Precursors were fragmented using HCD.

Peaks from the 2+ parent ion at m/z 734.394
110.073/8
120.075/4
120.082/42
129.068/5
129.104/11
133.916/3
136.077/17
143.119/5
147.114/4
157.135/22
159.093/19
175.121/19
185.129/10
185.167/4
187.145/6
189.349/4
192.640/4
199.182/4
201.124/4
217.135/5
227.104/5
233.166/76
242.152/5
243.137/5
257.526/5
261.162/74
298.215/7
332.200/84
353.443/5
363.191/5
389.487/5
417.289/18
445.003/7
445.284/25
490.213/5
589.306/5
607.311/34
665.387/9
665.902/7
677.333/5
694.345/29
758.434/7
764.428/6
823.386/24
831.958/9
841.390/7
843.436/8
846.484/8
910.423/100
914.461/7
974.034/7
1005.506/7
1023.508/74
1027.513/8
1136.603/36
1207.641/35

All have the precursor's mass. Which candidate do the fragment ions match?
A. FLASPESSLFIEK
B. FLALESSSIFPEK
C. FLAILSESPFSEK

Choose C, FLAILSESPFSEK. Series b and y, matched ions: 5 for A, 7 for B and 12 for C.

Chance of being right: 0.99
Annotation:
y_1 147.114
y_3 363.191
y_5 607.311
y_6 694.345
y_7 823.386
y_8 910.423
y_9 1023.508
y_10 1136.603
y_11 1207.641
b_2 261.162
b_3 332.200
b_4 445.284
y_1-H2O 129.104
y_5-H2O 589.306
y_9-H2O 1005.506
a_2 233.166
a_4 417.289
LA-CO internal 157.135
LA internal 185.129
LS internal 201.124
LAI internal 298.215
immonium F 120.082